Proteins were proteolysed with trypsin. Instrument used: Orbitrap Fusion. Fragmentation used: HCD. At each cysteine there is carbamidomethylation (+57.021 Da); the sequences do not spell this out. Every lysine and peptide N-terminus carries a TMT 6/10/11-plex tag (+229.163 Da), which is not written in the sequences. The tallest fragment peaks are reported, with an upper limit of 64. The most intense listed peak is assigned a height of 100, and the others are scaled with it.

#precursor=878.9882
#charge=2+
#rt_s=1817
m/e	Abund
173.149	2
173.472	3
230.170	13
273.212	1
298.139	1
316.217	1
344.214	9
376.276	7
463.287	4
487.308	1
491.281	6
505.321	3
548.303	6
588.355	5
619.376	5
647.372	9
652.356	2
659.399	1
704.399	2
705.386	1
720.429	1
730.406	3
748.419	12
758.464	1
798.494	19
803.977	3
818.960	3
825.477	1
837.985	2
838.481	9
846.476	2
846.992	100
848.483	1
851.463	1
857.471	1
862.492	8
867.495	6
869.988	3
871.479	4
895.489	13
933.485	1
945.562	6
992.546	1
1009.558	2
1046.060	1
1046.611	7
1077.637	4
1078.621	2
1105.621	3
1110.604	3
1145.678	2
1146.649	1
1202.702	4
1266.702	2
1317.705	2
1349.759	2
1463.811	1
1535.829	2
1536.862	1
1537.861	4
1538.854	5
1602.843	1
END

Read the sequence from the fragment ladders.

Charge 2+ and m/z 878.9882 put the neutral mass of the precursor at 1755.962 Da.

y ladder, starting at 19.018 for water plus a proton, read from the C-terminus:
y1 376.276: +357.258 = K(+229.16)
y2 505.321: +129.045 = E
y3 652.356: +147.035 = M(+15.99)
y5 862.492: +210.136 = a gap that fits L/I + P (order open)
y6 1009.558: +147.066 = F
y7 1110.604: +101.046 = T
y(n) 1266.702: +156.098 = a gap that fits R, or G + V (order open)
Last y ion to whole peptide (MH+): 490.27 = a gap that fits F + N, after taking off the terminal +229.16 (order open)

The b series is read from the N-terminus and starts from a proton (1.007):
b1 344.214: +343.207 = N with the terminal +229.16
b2 491.281: +147.067 = F
b3 548.303: +57.022 = G
b4 647.372: +99.069 = V
b5 748.419: +101.047 = T
b6 895.489: +147.070 = F
b7 992.546: +97.057 = P
b8 1105.621: +113.075 = L/I
Delta mass, final b ion to full peptide (MH+ minus water): 633.34 = a gap that this step does not resolve

Matched peptide: NFGVTFPIM(ox)EK. Calculated mass: 1755.964 Da. The mass differences alone cannot distinguish L from I.

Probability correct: 0.99
What each peak is:
230.17: whole tag
316.22: a1+
344.21: b1+
376.28: y1+
463.29: a2+
487.31: y2-H2O+
491.28: b2+
505.32: y2+
548.30: b3+
588.36: y3-CH4SO+
619.38: a4+
647.37: b4+
652.36: y3+
720.43: a5+
730.41: b5-H2O+
748.42: b5+
798.49: y5-CH4SO+
846.99: p-CH4SO++
862.49: y5+
867.50: a6+
869.99: p-H2O++
895.49: b6+
945.56: y6-CH4SO+
992.55: b7+
1009.56: y6+
1046.61: y7-CH4SO+
1077.64: a8+
1105.62: b8+
1110.60: y7+
1145.68: y8-CH4SO+
1202.70: y9-CH4SO+
1266.70: y9+
1317.71: b10-CH4SO+